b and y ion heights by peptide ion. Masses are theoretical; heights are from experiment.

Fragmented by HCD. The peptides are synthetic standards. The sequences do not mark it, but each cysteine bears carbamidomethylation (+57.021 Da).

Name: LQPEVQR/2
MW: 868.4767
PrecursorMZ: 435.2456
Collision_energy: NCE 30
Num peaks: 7
175.119 3 y1
242.150 19 b2
303.178 1 y2
314.674 23 y5++
402.246 7 y3
531.289 4 y4
628.341 100 y5

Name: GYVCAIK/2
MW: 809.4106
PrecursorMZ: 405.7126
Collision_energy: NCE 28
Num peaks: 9
147.113 9 y1
221.092 24 b2
260.197 8 y2
295.670 8 y5++
320.160 2 b3
331.234 10 y3
377.202 4 y6++
491.265 44 y4
590.333 100 y5

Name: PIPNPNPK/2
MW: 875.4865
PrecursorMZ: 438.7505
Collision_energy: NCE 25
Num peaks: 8
211.144 26 b2
244.166 2 y2
333.682 30 y6++
390.224 2 y7++
455.261 10 y4
569.304 2 y5
666.357 100 y6
779.441 2 y7

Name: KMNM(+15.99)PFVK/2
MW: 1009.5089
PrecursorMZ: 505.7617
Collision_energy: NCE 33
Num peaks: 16
147.113 100 y1
246.181 35 y2
260.143 9 b2
261.114 9 b4++
309.641 2 b5++
374.186 4 b3
383.175 4 b6++
393.250 7 y3
490.302 67 y4
521.221 39 b4
618.274 9 b5
637.338 9 y5
751.381 48 y6
765.342 26 b6
864.411 20 b7
882.421 54 y7

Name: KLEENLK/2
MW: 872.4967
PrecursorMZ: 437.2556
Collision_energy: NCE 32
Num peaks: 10
147.113 62 y1
242.186 9 b2
260.197 10 y2
374.240 16 y3
500.271 10 b4
503.282 33 y4
614.314 19 b5
632.325 79 y5
727.398 12 b6
745.409 100 y6